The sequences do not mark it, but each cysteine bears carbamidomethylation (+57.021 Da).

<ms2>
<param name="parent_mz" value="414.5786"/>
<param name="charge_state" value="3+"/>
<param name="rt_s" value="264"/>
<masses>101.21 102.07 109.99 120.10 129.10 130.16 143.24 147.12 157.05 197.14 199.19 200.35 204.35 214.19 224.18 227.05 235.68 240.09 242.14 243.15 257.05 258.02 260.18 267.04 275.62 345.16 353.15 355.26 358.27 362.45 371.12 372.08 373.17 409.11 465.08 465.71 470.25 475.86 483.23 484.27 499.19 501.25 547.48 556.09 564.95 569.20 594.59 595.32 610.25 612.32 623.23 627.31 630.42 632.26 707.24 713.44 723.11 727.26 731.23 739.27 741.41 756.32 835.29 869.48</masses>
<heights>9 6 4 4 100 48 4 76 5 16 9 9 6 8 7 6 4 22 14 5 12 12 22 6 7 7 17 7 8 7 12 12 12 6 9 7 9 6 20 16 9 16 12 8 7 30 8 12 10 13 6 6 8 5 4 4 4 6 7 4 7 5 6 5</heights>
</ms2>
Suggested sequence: LKQQNEQLIK (prob. 0.99)
Mods: none | Monoisotopic mass: 1240.7139 Da | Precursor mass error: +0.0 ppm | Explained intensity: 45% | Bonds covered: 7 of 9 | Measured neutral mass: 1240.714 Da | Residues the ladder does not order: Q3-N5
Annotation: 147.12 = y1 +K, 260.18 = y2 +I, 630.42 = y5 +EQL, 564.95 = y9 2+, 242.14 = b2 +LK, 612.32 = b5 +QQN, 741.41 = b6 +E, 869.48 = b7 +Q, 129.10 = y1-H2O, 355.26 = y3-H2O, 224.18 = b2-H2O, 353.15 = b3-NH3, 595.32 = b5-NH3, 214.19 = a2, 470.25 = a4, 371.12 = b6 2+ or y9-H2O 3+, 373.17 = y3 or y6 2+, 501.25 = y4 or y8 2+

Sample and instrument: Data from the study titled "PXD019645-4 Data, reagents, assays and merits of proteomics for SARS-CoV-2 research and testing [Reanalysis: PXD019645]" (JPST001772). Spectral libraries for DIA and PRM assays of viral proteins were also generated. The protease used was trypsin. Which instrument? Orbitrap Fusion Lumos. Fragment m/z values are accurate only to about 0.5.